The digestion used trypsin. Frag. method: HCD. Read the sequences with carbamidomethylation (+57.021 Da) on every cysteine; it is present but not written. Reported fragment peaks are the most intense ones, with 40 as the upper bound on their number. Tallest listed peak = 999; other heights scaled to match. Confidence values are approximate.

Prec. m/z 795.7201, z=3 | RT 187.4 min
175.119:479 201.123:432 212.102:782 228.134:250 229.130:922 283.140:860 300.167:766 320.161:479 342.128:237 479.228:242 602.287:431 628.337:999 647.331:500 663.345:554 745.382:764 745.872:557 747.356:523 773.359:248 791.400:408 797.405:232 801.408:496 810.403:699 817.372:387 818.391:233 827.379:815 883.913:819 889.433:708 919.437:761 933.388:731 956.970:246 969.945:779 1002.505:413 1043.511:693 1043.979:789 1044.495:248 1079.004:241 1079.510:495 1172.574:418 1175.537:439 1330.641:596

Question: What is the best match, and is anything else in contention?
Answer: (carb)-GKAFTALCYSADGHSILAGGMSK
P(correct): 95%

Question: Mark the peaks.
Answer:
  229.130 b2
  283.140 b3-NH3
  883.913 y17^2+
  827.379 y16^2+
  212.102 b2-NH3
  969.945 y19^2+
  300.167 b3
  919.437 y18^2+
  1330.641 y14
  663.345 y7
  747.356 y15^2+
  1079.510 y21^2+ isotope
  320.161 int. AFT
  201.123 int. SI
  602.287 b6-NH3
  1172.574 y12
  479.228 y5
  1079.004 y21^2+

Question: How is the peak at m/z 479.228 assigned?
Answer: The ion at m/z 479.228 is y5, corresponding to the last 5 residues (GGMSK), charge 1+.

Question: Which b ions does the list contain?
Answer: b2 and b3.

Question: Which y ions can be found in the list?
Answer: y5, y7, y12, y14, y15, y16, y17, y18, y19 and y21.